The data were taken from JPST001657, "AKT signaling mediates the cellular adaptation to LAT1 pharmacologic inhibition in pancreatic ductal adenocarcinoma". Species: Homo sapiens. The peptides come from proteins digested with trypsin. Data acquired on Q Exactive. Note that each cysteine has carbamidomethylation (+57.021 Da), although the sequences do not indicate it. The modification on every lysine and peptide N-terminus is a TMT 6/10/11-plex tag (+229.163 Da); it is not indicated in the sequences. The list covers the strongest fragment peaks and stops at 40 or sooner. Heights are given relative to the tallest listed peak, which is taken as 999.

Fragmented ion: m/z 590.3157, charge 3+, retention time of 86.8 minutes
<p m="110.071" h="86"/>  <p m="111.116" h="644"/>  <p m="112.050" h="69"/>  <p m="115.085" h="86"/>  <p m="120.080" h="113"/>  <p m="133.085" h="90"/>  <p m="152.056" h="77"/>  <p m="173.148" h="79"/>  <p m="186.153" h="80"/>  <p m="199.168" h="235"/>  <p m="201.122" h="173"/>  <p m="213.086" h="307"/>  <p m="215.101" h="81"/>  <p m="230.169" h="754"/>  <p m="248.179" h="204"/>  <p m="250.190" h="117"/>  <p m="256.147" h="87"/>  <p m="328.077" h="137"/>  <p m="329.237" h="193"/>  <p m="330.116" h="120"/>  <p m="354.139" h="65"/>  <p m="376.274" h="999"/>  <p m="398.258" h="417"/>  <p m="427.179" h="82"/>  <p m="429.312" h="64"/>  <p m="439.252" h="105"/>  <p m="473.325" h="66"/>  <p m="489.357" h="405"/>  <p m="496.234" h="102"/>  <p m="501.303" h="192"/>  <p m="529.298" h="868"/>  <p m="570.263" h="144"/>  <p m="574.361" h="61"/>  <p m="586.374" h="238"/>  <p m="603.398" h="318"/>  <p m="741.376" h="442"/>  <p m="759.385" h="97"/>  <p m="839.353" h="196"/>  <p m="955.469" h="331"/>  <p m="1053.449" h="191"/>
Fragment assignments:
* 376.274 = y_1 +K
* 489.357 = y_2 +L
* 603.398 = y_3 +N
* 329.237 = b_1 +V
* 496.234 = b_2 +S(+79.97)
* 839.353 = b_5 +MPD
* 1053.449 = b_7 +VD
* 586.374 = y_3-NH3
* 398.258 = b_2-H3PO4
* 529.298 = b_3-H3PO4
* 741.376 = b_5-H3PO4
* 955.469 = b_7-H3PO4
* 213.086 = int. PD
* 215.101 = int. DV
* 427.179 = int. PDVD
* 230.169 = whole tag
Best match: VS(+79.97)MPDVDLNLK 99%
Calculated monoisotopic mass: 1767.9248 Da; Error: +0.3 ppm; Matched intensity: 65%; Bond coverage: 7 of 10; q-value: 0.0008; Protein: Neuroblast differentiation-associated protein AHNAK (AHNAK, Q09666); Residues: 1781-1791; Stretches of unproven order: M3-D5, V6-D7